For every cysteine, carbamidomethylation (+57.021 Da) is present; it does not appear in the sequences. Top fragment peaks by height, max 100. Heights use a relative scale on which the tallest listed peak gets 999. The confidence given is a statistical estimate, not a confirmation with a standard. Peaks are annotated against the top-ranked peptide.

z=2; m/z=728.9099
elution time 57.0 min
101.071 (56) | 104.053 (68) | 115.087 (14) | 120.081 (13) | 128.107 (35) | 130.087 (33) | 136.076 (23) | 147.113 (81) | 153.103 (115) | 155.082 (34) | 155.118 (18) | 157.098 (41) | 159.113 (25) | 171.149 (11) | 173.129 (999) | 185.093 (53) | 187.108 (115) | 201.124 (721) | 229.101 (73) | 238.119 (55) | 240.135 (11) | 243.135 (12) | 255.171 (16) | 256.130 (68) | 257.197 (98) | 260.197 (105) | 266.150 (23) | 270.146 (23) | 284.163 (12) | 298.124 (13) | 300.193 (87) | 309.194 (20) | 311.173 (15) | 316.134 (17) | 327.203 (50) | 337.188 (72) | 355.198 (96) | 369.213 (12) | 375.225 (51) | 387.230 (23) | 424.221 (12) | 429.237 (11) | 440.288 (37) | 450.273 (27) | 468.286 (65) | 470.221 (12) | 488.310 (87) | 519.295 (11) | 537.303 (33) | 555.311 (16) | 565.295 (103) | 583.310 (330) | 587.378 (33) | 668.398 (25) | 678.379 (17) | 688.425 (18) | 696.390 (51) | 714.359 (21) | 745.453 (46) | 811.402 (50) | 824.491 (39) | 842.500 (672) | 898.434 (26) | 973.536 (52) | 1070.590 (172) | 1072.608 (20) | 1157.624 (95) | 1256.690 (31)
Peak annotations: y1 at 147.11, y2 at 260.20, y3 at 375.23, y4 at 488.31, y5 at 587.38, y6 at 688.43, y7 at 745.45, y8 at 842.50, y9 at 973.54, y10 at 1070.59, y11 at 1157.62, y12 at 1256.69, y13²⁺ at 678.38, b2 at 201.12, b3 at 300.19, b4 at 387.23, y1-NH3 at 130.09, y8-H2O at 824.49, b4-H2O at 369.21, a2 at 173.13, PG internal at 155.08, SP-CO internal at 157.10, VS-CO internal at 159.11, SP internal at 185.09, VS internal at 187.11, PM internal at 229.10, PGT-H2O internal at 238.12, PGT internal at 256.13, VSP-H2O internal at 266.15, VSP internal at 284.16, SPM-H2O internal at 298.12, SPM internal at 316.13, PGTV internal at 355.20, TVLD internal at 429.24, PGTVL internal at 468.29, PGTVLD internal at 583.31, imm. M at 104.05
ID: TVVSPMPGTVLDIK
Reliability: very high, 99%
Formula: C65H113N15O20S; Error: +3.1 ppm; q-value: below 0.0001; Measured neutral mass: 1455.805 Da; Stretches of unproven order: none

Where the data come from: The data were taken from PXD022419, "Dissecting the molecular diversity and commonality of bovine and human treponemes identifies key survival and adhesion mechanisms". Experimental condition: material: cell pellet. The proteins were cleaved with trypsin. Spectra were acquired on Q Exactive.